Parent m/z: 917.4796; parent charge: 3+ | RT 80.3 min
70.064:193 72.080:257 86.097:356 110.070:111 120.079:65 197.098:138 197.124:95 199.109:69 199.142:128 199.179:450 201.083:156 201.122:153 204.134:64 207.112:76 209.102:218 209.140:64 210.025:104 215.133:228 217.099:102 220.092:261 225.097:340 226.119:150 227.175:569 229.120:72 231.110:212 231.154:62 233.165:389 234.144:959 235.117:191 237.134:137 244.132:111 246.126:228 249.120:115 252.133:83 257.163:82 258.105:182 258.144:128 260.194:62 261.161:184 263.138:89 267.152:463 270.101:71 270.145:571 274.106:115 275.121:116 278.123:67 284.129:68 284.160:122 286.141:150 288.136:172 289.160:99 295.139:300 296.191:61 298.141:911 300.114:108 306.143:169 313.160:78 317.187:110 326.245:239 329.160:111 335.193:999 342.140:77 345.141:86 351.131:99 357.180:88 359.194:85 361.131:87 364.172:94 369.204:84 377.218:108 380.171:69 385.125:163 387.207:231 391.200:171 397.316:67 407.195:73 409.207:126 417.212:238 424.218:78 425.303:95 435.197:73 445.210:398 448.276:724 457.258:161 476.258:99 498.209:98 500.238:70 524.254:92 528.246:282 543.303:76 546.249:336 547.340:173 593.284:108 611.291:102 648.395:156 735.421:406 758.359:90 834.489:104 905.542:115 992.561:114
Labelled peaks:
ion	m/z
y3	335.193
y2	234.144
b3	298.141
y4	448.276
a3	270.145
y7	735.421
b4	445.210
Imm-L/I	86.097
b5	546.249
b5-H2O	528.246
Imm-V	72.080
a4	417.212
Imm-P	70.064
y5	547.340
FSA-H2O internal	288.136
DKF internal	391.200
FSA internal	306.143
y6	648.395
SAV internal	258.144
y9	905.542
y10	992.561
Imm-H	110.070
y3-H2O	317.187
y8	834.489
PAVHA internal	476.258
AVST internal	359.194
Imm-F	120.079
Proposed peptides:
  PAEFTPAVHASLDKFFSAVSTVLTSK (confidence 90%)
Mods: none | Theoretical neutral mass: 2749.4327 Da | Precursor error: -5.7 ppm | Intensity explained: 45% | Precursor neutral mass: 2749.417 Da

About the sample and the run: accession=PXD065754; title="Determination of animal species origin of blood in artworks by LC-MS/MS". The protein sample was treated with trypsin for digestion. Data were collected on timsTOF HT.